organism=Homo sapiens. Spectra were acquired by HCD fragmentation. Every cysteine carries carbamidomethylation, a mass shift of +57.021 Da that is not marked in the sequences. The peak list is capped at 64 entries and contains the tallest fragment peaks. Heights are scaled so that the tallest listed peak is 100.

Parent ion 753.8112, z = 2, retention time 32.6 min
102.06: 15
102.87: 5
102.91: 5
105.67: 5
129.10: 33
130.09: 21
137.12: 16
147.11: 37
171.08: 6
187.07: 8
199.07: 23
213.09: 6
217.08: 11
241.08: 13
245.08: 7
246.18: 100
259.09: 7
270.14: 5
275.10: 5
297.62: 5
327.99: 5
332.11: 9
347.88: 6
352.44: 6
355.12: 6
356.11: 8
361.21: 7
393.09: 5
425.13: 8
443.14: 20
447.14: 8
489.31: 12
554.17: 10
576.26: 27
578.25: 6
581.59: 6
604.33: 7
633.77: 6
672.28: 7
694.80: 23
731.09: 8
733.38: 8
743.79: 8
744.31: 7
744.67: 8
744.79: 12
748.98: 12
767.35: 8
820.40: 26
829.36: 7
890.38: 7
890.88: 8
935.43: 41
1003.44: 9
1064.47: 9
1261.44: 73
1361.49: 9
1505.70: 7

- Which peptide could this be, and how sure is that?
  [-17.0265]-QEDSEDSEDKDVK
Reliability: 0.99
Competing matches: none

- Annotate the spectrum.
  y1 147.11
y2 246.18
y3 361.21
y4 489.31
y5 604.33
y6 733.38
y7 820.40
y8 935.43
y9 1064.47
y10++ 576.26
y11++ 633.77
b2 241.08
b3 356.11
b4 443.14
b11 1261.44
y1-H2O 129.10
y1-NH3 130.09
b4-H2O 425.13
b5-H2O 554.17
a2 213.09
parent-H2O++ 744.79
int. SE-H2O 199.07
int. SE 217.08
int. ED 245.08
int. EDS 332.11
int. DSED 447.14
Imm-E 102.06

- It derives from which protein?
  Nuclear ubiquitous casein and cyclin-dependent kinase substrate 1 (NUCKS1, Q9H1E3), residues 55 to 67.

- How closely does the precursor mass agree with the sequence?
  Referenced to the computed m/z of 753.8075, the error is +4.8 ppm.